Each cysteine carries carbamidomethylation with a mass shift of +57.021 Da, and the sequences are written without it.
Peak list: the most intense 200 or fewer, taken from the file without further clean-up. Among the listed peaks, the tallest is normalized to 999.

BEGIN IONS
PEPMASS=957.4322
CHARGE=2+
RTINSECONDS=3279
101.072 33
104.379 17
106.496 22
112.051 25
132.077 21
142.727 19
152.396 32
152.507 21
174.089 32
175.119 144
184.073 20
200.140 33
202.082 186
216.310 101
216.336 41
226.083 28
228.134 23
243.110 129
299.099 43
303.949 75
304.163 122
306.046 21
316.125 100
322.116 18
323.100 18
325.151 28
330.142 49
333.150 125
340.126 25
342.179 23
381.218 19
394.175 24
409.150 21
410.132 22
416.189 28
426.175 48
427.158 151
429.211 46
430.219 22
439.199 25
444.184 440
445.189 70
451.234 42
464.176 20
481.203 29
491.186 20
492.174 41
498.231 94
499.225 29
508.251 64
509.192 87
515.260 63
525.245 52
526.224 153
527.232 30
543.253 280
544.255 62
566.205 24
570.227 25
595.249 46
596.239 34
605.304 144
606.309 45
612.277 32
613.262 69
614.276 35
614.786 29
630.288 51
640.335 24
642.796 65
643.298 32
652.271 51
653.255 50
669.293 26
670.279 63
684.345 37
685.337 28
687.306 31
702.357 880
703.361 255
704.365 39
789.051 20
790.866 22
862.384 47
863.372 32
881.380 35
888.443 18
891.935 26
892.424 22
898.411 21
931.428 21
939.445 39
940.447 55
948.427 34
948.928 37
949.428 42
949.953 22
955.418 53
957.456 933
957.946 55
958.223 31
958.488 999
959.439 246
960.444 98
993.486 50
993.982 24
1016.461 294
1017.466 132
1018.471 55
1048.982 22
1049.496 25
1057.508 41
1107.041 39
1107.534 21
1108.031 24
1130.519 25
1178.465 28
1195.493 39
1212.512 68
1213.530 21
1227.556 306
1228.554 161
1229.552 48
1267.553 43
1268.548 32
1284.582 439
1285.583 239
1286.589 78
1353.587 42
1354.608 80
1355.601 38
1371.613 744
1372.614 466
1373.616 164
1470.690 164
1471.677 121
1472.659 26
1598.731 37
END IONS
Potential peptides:
* NSNQVSGPNGPCPPGFER - 99%
Modified residues: only the fixed ones
Elemental formula: C79H120N26O28S
Precursor mass error: +0.6 ppm
Explained intensity: 67%
Bond coverage: 16 of 17
Organism: Mus musculus
Ions assigned: y1 +R at 175.119, y2 +E at 304.163, y3 +F at 451.234, y4 +G at 508.251, y5 +P at 605.304, y6 +P at 702.357, y7 +C at 862.384, y8 +P at 959.439, y9 +G at 1016.461, y10 +N at 1130.519, y11 +P at 1227.556, y11^2+ at 614.276, y12 +G at 1284.582, y12^2+ at 642.796, y13 +S at 1371.613, y14 +V at 1470.690, y15 +Q at 1598.731, b2 +NS at 202.082, b3 +N at 316.125, b4 +Q at 444.184, b5 +V at 543.253, b6 +S at 630.288, b7 +G at 687.306, b9 +PN at 898.411, b10 +G at 955.418, b12 +PC at 1212.512, y6-H2O at 684.345, y6-NH3 at 685.337, y12-NH3 at 1267.553, y13-H2O at 1353.587, y15-H2O^2+ at 790.866, b2-H2O at 184.073, b3-NH3 at 299.099, b4-H2O at 426.175, b4-NH3 at 427.158, b5-H2O at 525.245, b5-NH3 at 526.224, b6-H2O at 612.277, b6-NH3 at 613.262, b7-H2O at 669.293, b7-NH3 at 670.279, b9-NH3 at 881.380, b12-NH3 at 1195.493, a2 at 174.089, a4 at 416.189, a5 at 515.260, prec-H2O^2+ at 948.427, int(QV-CO) at 200.140, int(QV) at 228.134, int(NQ) at 243.110, int(SNQ) at 330.142, int(NQV) at 342.179, int(SNQV) at 429.211, immonium Q at 101.072, b4 13C at 445.189, b5-NH3 13C at 527.232, b5 13C at 544.255, y5 13C at 606.309, y12^2+ 13C at 643.298, y6 13C at 703.361, y6 13C2 at 704.365, prec-H2O^2+ 13C at 948.928, prec-H2O^2+ 13C2 at 949.428, y8 13C at 960.444, y9 13C at 1017.466, y9 13C2 at 1018.471, y11 13C at 1228.554, y11 13C2 at 1229.552, y12-NH3 13C at 1268.548, y12 13C at 1285.583, y12 13C2 at 1286.589, y13 13C at 1372.614, y13 13C2 at 1373.616

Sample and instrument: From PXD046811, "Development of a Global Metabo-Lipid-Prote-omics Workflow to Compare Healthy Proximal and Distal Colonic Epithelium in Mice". Material from Mus musculus was analysed. Conditions of this sample: genotype: wild type; health: healthy. The proteins were cleaved with trypsin. MS/MS on Q Exactive HF-X, fragmentation by HCD.